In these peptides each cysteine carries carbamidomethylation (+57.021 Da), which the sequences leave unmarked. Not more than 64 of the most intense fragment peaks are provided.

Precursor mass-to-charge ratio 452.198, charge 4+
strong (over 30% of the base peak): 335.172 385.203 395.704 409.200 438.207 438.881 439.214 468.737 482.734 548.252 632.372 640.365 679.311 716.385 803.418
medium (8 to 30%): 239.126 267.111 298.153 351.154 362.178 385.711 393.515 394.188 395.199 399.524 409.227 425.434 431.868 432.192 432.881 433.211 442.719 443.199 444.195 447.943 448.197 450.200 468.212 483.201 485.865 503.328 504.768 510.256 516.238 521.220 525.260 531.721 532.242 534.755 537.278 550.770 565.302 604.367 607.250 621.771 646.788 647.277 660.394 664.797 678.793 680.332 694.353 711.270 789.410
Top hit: HELKGDHFMM[Oxidation]NDGMK (prob. 98%)
Chemical formula: C75H116N22O24S3; Intensity explained: 33%; Backbone bonds with an ion: 9 of 14; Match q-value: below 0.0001; Precursor neutral mass: 1804.763 Da; Order not fixed by the main ion series: H1-E2, L3-G5, G13-K15
Assigned peaks:
m/z 335.17: y3
m/z 450.20: y4
m/z 711.27: y6
m/z 267.11: b2
m/z 565.30: b5
m/z 680.33: b6
m/z 409.20: b7(2+)
m/z 482.73: b8(2+)
m/z 548.25: b9(2+)
m/z 621.77: b10(2+)
m/z 678.79: b11(2+)
m/z 432.19: y4-H2O
m/z 647.28: y6-CH4SO
m/z 362.18: b3-H2O
m/z 447.94: precursor-NH3(4+)
m/z 438.21: internal KGDH
m/z 448.20: precursor-NH3(4+) isotope

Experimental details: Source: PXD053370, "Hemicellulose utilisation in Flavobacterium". Sample origin: Flavobacterium sp. F52. Sample details: material: whole cells; medium: minimal A medium with glucose. Digestion protease: trypsin. Instrument | Orbitrap Fusion.